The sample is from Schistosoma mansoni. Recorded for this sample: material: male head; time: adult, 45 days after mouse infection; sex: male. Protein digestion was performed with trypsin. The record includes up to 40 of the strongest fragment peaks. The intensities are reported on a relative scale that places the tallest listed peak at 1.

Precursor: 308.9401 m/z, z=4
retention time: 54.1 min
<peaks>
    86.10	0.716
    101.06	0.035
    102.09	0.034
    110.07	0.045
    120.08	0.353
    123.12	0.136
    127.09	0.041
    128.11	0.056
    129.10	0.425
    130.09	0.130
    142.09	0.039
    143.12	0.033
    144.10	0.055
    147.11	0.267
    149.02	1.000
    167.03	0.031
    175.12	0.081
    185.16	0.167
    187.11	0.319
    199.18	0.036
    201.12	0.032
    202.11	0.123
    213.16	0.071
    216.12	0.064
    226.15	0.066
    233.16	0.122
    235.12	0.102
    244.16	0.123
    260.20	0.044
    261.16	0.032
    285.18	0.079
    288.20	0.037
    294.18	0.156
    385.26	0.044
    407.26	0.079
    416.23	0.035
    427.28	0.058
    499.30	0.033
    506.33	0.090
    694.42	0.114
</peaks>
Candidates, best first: {"VDVPKPHISIK": "probable, 90%"}
Calculated mass: 1231.7289 Da | Precursor error: +2.0 ppm | Cleavages seen: 3 of 10 | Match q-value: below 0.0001 | Organism: Schistosoma mansoni | Precursor neutral mass: 1231.731 Da | Residues whose order the peaks leave open: V1-K5, P6-S9
Annotated peaks:
86.10: imm(L/I)
129.10: y1-H2O
187.11: a2
147.11: y1
130.09: y1-NH3
694.42: y6
110.07: imm(H)
260.20: y2
261.16: b5-H2O²⁺